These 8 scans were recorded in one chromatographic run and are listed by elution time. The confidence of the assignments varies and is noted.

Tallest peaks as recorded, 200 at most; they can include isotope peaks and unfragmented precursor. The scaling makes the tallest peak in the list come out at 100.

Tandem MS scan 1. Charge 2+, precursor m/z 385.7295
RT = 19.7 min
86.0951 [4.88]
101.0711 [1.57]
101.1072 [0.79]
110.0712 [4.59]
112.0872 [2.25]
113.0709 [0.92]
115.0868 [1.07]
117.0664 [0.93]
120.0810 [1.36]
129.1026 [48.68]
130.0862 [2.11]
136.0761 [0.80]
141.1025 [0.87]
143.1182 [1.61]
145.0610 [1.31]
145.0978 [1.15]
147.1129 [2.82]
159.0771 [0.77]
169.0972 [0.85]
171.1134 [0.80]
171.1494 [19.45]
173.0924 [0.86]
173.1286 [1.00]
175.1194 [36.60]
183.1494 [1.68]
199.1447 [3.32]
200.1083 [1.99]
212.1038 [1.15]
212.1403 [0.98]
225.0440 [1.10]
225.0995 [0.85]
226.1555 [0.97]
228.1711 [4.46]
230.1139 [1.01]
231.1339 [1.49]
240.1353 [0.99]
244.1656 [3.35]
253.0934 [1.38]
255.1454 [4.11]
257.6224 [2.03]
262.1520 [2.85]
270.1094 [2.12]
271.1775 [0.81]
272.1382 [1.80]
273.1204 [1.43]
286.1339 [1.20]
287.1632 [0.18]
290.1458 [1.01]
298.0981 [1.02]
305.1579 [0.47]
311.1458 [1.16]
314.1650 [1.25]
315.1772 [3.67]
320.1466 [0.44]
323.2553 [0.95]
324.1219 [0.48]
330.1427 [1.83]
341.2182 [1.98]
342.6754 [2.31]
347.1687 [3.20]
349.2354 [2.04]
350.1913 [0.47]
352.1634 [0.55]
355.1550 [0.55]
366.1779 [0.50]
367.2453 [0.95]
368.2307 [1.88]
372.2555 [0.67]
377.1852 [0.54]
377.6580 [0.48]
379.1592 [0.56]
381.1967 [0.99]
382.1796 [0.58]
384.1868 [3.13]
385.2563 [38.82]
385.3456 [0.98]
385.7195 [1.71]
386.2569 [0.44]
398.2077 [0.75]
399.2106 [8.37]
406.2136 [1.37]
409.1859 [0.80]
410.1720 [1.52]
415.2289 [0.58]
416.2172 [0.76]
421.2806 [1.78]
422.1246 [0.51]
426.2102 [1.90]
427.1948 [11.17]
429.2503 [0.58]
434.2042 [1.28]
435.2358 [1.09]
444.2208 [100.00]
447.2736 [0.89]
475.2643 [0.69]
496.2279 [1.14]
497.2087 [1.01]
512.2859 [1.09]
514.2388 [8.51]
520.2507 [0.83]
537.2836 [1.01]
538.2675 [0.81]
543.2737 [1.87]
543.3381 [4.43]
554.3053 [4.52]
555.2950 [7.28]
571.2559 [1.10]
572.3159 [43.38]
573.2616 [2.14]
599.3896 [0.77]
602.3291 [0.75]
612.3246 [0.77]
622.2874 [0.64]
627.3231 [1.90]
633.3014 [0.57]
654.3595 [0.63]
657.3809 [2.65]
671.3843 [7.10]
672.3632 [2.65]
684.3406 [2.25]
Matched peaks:
  101.1072 immonium K
  112.0872 immonium R-NH3
  171.1494 a2
  175.1194 y1
  199.1447 b2
  226.1555 KP internal
  228.1711 VK internal
  270.1094 PGD internal
  272.1382 y2-H2O
  273.1204 y2-NH3
  290.1458 y2
  330.1427 y3-NH3
  347.1687 y3
  426.2102 y4-H2O
  427.1948 y4-NH3
  444.2208 y4
  554.3053 y5-H2O
  555.2950 y5-NH3
  572.3159 y5
  654.3595 y6-NH3
  671.3843 y6
Peptide call: VVKPGDR (confidence 0.98)
Precursor mass error: -0.2 ppm | Cleavages seen: 6 of 6 | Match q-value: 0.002 | Observed mass: 769.444 Da

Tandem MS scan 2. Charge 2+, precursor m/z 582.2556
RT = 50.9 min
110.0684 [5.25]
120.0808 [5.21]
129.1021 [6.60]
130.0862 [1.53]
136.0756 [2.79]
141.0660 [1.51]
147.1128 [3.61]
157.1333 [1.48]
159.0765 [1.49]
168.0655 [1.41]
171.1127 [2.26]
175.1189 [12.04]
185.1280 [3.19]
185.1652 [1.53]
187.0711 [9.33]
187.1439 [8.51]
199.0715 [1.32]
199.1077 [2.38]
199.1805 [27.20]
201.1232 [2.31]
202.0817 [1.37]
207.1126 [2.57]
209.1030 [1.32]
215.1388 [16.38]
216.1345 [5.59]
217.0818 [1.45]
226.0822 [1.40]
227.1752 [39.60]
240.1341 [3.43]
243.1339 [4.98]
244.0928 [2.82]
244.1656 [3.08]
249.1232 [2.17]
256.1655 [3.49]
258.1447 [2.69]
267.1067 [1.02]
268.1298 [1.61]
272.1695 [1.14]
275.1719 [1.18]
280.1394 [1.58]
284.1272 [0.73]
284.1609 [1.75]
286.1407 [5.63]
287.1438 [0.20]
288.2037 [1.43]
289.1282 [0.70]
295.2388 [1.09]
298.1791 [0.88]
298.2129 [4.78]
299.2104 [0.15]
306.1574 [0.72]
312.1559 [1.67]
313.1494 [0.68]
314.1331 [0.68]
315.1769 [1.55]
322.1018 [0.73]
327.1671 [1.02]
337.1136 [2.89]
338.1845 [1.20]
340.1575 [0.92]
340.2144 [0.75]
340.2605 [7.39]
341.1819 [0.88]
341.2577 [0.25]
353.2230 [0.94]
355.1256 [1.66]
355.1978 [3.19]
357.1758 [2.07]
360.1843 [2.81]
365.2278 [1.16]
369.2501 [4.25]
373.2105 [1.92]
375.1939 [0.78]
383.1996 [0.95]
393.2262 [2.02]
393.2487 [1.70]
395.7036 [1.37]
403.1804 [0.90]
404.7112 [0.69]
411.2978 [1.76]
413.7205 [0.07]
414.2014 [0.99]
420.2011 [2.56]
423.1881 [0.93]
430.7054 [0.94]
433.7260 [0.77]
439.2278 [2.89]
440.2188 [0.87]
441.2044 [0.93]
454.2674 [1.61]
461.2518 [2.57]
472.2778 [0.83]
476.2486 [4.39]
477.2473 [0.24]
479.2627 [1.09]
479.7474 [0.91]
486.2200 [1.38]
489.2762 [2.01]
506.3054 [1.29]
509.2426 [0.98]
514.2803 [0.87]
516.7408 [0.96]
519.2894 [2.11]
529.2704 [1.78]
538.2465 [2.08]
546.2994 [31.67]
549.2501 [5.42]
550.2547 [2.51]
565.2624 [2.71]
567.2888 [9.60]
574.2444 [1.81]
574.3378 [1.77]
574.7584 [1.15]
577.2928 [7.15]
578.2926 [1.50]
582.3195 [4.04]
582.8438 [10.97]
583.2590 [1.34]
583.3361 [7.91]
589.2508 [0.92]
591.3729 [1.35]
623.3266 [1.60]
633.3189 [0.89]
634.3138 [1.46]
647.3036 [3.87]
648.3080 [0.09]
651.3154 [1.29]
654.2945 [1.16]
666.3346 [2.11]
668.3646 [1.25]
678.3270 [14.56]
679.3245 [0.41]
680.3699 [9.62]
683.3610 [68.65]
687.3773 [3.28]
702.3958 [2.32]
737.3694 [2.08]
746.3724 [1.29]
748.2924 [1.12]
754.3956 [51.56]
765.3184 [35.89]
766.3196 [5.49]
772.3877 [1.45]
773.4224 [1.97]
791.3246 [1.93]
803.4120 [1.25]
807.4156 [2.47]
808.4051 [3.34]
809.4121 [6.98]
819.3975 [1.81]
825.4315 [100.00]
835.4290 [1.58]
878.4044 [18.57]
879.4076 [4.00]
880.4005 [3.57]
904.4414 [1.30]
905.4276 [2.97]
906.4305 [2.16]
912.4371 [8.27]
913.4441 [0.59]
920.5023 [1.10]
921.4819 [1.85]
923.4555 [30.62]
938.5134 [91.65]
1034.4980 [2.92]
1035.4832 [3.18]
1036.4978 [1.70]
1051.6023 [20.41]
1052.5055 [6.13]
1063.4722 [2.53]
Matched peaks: no assignments
Peptide call: unidentified
Observed mass: 1162.497 Da
Part of the spectrum fits: ILIAAHGNSLR [z=2] - y1 175.1189, b2 227.1752, y2 288.2037, b3 340.2605, b4 411.2978, y4 489.2762, y5 546.2994, y6 683.3610, y7 754.3956, y8 825.4315, y9 938.5134, y10 1051.6023

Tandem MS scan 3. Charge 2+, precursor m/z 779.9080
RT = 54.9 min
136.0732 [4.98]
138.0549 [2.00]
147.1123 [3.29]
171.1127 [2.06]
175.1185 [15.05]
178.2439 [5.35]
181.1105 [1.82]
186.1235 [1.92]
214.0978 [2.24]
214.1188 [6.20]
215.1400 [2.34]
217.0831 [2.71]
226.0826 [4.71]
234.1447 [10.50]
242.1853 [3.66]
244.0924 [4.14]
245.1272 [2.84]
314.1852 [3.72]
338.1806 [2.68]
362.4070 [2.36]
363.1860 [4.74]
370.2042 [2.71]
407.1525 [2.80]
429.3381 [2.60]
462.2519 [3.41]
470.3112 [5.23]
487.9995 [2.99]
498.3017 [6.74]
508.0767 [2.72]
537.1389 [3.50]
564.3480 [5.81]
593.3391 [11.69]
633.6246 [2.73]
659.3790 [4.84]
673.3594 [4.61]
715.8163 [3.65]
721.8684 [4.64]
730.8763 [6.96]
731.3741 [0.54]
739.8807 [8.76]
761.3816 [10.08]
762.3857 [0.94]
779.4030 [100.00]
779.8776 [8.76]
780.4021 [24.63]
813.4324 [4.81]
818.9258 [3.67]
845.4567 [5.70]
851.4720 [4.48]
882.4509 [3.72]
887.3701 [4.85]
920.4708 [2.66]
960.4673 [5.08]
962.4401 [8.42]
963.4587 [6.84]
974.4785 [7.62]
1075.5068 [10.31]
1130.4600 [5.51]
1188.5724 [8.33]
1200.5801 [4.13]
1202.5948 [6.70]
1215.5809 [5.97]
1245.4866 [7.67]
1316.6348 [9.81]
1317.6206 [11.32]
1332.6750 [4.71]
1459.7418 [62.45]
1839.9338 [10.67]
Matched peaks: no assignments
Peptide call: none found
Observed mass: 1557.801 Da

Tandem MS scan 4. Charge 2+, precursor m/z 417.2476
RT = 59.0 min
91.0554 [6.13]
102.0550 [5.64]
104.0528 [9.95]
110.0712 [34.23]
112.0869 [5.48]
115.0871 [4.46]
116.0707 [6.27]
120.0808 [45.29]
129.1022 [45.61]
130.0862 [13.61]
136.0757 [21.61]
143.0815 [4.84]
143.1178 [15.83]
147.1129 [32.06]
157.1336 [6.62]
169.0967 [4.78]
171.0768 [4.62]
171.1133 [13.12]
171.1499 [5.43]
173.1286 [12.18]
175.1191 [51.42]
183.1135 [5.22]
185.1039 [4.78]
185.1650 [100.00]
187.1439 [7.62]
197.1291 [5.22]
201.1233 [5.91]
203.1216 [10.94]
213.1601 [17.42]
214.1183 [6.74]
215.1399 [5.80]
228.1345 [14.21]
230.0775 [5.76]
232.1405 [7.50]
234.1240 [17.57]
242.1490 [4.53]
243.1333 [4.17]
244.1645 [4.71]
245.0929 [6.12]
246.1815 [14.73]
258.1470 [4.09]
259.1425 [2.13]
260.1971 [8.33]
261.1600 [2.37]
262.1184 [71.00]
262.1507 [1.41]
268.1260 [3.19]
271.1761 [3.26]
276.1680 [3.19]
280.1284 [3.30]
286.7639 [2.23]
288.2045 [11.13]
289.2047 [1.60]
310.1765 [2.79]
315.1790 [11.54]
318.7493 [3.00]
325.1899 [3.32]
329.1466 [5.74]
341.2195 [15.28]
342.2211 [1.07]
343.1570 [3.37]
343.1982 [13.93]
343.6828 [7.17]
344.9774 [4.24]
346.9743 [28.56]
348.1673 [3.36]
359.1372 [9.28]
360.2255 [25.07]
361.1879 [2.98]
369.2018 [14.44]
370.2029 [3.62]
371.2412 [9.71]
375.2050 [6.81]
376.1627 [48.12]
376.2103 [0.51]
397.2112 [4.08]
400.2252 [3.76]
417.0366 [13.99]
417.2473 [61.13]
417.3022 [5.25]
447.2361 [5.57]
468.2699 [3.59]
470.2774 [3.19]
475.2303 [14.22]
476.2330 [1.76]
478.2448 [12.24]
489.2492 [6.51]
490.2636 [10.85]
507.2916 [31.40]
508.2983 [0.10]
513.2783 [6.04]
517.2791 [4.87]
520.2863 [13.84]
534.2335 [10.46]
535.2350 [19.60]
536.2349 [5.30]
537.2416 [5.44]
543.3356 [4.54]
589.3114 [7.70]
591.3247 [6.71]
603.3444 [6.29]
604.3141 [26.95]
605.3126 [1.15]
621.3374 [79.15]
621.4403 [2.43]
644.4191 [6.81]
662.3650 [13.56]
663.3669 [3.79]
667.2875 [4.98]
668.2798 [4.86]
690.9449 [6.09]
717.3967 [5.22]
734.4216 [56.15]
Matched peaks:
  120.0808 immonium F
  129.1022 y1-H2O
  130.0862 y1-NH3
  147.1129 y1
  185.1650 a2
  213.1601 b2
  246.1815 y2
  310.1765 b3-NH3
  343.1982 y3-NH3
  360.2255 y3
  361.1879 FNV internal
  375.2050 LNF internal
  376.1627 NFN internal
  376.2103 LNF internal isotope
  417.2473 parent++
  475.2303 NFNV internal
  476.2330 NFNV internal isotope
  489.2492 LNFN internal
  490.2636 y4-NH3
  507.2916 y4
  508.2983 y4 isotope
  604.3141 y5-NH3
  605.3126 y5-NH3 isotope
  621.3374 y5
  717.3967 y6-NH3
  734.4216 y6
Peptide call: VLNFNVK (confidence 0.98)
Precursor mass error: -0.0 ppm | Cleavages seen: 6 of 6 | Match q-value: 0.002 | Observed mass: 832.481 Da

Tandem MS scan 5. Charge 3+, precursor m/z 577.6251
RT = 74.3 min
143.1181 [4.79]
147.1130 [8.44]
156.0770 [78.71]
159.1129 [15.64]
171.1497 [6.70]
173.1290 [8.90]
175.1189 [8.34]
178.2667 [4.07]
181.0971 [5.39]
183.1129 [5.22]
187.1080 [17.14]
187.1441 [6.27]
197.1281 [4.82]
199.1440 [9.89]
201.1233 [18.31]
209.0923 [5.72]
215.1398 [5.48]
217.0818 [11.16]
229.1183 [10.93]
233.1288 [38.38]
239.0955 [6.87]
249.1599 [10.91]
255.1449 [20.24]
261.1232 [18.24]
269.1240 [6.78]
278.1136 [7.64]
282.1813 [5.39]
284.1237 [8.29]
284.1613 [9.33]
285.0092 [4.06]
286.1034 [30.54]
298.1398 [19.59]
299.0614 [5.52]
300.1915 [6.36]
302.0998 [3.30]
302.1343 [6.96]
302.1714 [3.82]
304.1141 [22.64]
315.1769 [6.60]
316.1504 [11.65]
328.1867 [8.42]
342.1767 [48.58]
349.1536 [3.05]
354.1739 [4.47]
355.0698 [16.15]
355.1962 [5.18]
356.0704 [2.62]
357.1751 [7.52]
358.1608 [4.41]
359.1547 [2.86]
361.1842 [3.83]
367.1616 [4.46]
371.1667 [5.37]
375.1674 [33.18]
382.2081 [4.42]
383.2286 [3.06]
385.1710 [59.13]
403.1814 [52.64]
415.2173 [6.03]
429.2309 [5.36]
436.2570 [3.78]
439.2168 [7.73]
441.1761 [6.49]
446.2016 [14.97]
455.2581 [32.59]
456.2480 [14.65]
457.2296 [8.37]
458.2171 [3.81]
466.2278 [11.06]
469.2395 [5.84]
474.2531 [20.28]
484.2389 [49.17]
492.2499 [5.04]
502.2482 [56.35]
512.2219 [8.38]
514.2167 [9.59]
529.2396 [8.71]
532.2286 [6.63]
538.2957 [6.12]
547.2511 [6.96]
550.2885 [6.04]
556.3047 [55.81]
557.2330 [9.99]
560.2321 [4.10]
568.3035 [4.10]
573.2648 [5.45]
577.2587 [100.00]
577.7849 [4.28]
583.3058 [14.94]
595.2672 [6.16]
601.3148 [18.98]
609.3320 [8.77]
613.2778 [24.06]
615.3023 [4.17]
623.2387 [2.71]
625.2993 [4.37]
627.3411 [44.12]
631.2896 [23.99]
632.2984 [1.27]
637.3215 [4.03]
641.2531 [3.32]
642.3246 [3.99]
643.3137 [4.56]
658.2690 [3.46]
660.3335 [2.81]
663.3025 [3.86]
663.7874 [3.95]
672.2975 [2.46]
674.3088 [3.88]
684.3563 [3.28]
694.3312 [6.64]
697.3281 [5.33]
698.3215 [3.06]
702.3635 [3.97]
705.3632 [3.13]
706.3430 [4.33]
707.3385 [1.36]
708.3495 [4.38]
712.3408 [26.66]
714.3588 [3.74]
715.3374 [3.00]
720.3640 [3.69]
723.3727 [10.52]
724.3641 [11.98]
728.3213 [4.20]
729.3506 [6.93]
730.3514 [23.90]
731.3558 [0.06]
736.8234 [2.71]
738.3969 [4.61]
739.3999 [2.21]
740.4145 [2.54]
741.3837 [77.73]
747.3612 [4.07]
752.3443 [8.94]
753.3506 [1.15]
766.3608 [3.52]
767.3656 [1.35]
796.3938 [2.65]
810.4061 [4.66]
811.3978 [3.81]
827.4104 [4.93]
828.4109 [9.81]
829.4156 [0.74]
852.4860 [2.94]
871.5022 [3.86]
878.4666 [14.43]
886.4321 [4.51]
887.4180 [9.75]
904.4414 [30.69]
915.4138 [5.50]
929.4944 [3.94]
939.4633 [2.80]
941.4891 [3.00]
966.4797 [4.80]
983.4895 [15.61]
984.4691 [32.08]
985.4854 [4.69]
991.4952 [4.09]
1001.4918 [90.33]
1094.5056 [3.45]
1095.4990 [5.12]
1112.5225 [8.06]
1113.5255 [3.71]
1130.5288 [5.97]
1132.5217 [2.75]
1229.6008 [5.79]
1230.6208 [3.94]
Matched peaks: no assignments
Peptide call: unidentified
Observed mass: 1729.853 Da

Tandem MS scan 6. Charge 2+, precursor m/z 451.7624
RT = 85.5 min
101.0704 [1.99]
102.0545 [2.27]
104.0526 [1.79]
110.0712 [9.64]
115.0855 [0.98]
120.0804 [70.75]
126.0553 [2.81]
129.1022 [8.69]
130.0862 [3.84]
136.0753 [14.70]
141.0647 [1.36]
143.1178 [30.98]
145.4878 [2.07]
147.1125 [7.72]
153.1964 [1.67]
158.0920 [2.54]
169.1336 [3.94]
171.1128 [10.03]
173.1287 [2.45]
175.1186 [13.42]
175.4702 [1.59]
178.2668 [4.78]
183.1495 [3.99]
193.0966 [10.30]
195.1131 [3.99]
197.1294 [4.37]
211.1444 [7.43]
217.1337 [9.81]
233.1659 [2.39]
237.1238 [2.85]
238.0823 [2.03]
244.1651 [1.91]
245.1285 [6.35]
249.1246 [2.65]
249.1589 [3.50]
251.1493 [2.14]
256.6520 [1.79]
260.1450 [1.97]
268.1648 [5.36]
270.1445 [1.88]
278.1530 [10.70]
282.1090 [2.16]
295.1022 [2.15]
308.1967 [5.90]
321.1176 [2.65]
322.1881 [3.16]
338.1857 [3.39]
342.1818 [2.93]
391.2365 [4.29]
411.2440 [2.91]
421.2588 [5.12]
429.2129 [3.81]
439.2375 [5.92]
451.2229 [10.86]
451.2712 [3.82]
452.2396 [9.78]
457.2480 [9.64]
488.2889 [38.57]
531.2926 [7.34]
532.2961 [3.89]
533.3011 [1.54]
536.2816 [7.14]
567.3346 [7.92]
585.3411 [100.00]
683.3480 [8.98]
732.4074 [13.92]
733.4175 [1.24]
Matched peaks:
  104.0526 immonium M
  120.0804 immonium F
  129.1022 y1-H2O
  130.0862 y1-NH3
  143.1178 a2
  147.1125 y1
  171.1128 b2
  183.1495 PL-CO internal
  195.1131 PP internal
  211.1444 PL internal
  217.1337 FP-CO internal
  245.1285 FP internal
  278.1530 y2
  308.1967 PPL internal
  342.1818 FPP internal
  391.2365 y3
  439.2375 PPLM internal
  488.2889 y4
  585.3411 y5
  732.4074 y6
  733.4175 y6 isotope
Peptide call: GLFPPLMK (confidence 0.98)
Precursor mass error: +0.8 ppm | Cleavages seen: 6 of 7 | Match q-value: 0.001 | Observed mass: 901.510 Da

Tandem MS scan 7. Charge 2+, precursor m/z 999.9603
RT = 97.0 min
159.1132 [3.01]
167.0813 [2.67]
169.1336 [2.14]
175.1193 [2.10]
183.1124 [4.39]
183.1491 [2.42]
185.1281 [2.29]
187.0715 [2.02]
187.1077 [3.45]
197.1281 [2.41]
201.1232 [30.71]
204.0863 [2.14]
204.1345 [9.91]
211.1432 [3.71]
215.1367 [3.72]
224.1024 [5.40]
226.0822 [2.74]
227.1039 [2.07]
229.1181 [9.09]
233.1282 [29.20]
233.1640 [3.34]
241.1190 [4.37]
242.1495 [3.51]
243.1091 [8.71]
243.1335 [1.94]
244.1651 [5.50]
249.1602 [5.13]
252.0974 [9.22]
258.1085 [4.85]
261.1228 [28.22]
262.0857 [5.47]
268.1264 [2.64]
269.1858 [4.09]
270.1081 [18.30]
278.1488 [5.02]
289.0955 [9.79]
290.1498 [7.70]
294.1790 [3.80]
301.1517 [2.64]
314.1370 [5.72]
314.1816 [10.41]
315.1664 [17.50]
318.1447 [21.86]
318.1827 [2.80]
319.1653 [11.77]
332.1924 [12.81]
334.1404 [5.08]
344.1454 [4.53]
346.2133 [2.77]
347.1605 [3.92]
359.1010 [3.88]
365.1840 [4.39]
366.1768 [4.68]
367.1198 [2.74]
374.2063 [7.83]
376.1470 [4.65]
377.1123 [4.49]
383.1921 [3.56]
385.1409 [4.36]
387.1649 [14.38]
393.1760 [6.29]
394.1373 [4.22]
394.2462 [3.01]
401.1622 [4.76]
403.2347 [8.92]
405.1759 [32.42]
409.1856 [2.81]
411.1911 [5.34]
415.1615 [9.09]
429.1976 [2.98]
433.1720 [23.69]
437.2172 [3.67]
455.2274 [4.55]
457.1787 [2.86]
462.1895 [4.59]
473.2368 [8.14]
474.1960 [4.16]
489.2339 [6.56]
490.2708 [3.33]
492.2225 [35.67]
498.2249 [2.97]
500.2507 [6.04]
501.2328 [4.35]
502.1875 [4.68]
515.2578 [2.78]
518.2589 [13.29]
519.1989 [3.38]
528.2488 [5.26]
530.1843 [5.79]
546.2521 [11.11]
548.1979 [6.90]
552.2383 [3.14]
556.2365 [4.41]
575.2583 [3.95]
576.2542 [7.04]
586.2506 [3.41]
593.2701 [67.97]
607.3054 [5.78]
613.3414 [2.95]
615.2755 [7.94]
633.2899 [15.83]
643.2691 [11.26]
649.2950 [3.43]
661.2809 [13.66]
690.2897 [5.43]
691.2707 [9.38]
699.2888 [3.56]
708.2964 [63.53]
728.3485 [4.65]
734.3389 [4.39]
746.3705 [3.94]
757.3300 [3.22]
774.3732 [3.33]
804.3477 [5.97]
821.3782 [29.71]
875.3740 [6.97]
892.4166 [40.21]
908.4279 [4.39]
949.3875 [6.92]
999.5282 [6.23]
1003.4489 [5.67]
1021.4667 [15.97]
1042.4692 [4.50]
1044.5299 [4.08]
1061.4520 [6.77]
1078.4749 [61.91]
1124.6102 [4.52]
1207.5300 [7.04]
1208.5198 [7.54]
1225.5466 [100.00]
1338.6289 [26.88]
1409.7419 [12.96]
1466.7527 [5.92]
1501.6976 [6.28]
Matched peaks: no assignments
Peptide call: none found
Observed mass: 1997.906 Da

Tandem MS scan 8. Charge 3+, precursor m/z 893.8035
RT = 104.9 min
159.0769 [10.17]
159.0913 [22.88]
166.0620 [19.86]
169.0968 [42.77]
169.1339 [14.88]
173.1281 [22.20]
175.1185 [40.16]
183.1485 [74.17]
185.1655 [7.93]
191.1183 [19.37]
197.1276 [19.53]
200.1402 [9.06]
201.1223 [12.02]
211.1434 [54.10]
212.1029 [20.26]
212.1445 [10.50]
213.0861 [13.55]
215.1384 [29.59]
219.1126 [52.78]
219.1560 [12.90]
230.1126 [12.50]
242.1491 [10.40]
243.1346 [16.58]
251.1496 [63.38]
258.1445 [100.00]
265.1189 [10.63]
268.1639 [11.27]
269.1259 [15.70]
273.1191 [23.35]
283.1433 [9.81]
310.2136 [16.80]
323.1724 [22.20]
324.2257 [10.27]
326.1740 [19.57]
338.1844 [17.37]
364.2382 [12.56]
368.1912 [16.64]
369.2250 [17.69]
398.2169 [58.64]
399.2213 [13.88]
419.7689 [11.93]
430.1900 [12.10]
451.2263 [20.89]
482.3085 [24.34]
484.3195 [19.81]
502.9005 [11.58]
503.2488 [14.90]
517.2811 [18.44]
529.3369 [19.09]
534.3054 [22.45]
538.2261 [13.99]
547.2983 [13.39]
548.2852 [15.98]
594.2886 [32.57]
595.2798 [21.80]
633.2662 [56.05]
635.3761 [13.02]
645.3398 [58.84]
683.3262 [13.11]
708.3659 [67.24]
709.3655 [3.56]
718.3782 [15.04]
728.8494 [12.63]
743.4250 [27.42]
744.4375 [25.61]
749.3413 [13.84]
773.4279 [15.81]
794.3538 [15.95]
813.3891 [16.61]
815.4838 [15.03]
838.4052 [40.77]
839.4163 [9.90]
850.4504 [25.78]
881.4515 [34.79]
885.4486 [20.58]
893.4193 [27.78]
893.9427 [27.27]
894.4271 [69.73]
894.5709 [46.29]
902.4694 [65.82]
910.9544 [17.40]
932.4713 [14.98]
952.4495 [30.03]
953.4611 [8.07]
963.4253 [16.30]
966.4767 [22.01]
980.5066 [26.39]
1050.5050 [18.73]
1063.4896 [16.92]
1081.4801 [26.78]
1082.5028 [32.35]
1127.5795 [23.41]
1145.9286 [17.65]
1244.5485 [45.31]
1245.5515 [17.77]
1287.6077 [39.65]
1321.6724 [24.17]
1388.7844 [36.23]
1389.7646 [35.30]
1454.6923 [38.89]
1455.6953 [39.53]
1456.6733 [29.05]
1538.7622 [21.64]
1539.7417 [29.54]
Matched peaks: no assignments
Peptide call: unassigned
Observed mass: 2678.389 Da

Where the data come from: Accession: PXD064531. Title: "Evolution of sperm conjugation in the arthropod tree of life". Sample details: organism: Cuerna striata; material: spermatostyles (pooled from several males); extract: SDS-PAGE gel slice, in-gel tryptic digest; fraction: gel slice 2. Digest: trypsin. Instrument used: Orbitrap Fusion Lumos.